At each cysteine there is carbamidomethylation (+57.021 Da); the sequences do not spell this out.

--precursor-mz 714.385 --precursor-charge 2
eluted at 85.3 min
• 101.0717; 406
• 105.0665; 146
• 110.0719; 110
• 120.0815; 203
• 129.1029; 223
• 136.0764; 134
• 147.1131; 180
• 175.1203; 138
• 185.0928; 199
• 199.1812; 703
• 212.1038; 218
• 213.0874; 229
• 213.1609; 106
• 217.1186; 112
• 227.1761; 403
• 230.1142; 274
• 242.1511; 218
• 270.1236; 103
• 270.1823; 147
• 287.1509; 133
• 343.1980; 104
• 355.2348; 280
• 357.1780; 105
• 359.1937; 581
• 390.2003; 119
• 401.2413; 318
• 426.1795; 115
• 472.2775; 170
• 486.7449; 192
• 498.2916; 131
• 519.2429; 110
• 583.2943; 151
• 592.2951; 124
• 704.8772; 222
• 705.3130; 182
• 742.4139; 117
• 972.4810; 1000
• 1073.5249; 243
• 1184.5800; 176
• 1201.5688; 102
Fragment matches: Imm-Q (101.0717) | y1-H2O (129.1029) | y1 (147.1131) | a2 (199.1812) | QT-H2O internal (212.1038) | b2 (227.1761) | QT internal (230.1142) | IQ internal (242.1511) | IQT internal (343.1980) | b3 (355.2348) | y3 (390.2003) | y8++ (486.7449) | y4 (519.2429) | y10-H2O++ (592.2951) | y8 (972.4810) | y9 (1073.5249)
Top candidate: IIQTPGLWENEK
Certainty: 99%
Formula: C65H102N16O20; Bonds covered: 6 of 11; Organism: Nematostella vectensis; Neutral mass: 1426.755 Da; Order not shown by the fragments: P5-W8, N10-E11

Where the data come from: Taxon: Nematostella vectensis. The sample: material: whole polyps (3 females pooled); strain: North Carolina population; treatment: control (20 °C, normal conditions). Proteins were digested with trypsin. Recorded with HCD fragmentation (instrument: Q Exactive).